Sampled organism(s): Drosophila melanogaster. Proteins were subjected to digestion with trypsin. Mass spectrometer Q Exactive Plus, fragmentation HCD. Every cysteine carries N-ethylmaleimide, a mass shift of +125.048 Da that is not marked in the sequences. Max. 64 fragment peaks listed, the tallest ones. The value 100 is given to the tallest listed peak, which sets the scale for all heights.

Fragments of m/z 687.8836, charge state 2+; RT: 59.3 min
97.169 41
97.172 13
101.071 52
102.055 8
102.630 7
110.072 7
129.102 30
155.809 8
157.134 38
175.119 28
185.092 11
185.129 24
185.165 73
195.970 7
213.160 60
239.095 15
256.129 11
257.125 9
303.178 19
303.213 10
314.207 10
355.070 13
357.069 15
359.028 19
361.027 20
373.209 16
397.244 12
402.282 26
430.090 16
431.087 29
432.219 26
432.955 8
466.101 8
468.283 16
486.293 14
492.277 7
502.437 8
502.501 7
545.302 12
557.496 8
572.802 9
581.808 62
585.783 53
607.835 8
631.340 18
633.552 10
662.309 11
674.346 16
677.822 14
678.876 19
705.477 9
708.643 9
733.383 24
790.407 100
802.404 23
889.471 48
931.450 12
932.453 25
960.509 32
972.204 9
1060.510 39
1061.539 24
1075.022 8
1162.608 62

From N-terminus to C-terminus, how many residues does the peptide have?
Residue count: 13.

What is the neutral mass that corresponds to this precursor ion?
1373.753 Da, calculated as (m/z − 1.00728) × 2.

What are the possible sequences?
1) IVTTAVGSEDVRK | confident

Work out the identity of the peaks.
E immonium 102.055, y1-H2O 129.102, a2 185.165, b2 213.160, y2 303.213, b3 314.207, internal VTTA 373.209, b4-H2O 397.244, y3 402.282, b5-H2O 468.283, b5 486.293, y11-H2O++ 572.802, y11++ 581.808, y12++ 631.340, precursor-H2O++ 678.876, y6 733.383, y7 790.407, y8 889.471, y9 960.509, y11 1162.608
Looks chimeric with: ALQQEQEIEQR (2+), giving y1 175.119, b2 185.129, y2 303.178, y3 432.219, y4 545.302, y5 674.346, y6 802.404, y7 931.450